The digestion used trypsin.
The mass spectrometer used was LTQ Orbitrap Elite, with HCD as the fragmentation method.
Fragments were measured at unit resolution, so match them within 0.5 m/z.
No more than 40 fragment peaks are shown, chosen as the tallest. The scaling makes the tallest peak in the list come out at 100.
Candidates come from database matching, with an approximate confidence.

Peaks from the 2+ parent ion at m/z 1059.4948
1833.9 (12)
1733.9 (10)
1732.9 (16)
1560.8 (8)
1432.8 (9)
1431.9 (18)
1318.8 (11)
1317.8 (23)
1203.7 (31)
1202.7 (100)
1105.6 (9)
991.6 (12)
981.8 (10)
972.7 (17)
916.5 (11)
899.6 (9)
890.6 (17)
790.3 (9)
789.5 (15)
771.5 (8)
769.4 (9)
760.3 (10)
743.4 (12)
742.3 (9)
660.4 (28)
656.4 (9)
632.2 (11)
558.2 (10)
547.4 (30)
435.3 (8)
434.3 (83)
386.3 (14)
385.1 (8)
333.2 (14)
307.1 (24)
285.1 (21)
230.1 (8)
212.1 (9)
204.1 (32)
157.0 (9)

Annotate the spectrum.
y2+ 204.1 | y3+ 333.2 | y4+ 434.3 | y5+ 547.4 | y6+ 660.4 | y7+ 789.5 | y8+ 890.6 | y9+ 991.6 | y10+ 1105.6 | y11+ 1202.7 | y12+ 1317.8 | y13+ 1431.9 | y14+ 1560.8 | y16+ 1732.9 | y17+ 1833.9 | y18++ 981.8 | b2+ 157.0 | b3+ 285.1 | b4+ 386.3 | b6+ 558.2 | b9+ 916.5 | y7-H2O+ 771.5 | y18-H2O++ 972.7 | y4+ M+1 435.3 | y7+ M+1 790.3 | y11+ M+1 1203.7 | y12+ M+1 1318.8 | y13+ M+1 1432.8 | y16+ M+1 1733.9

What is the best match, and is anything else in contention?
#1 GVQTGDENDPNTTELITEGK (confident, 99%)

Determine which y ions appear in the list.
y2, y3, y4, y5, y6, y7, y8, y9, y10, y11, y12, y13, y14, y16, y17 and y18.

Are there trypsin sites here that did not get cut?
No, none.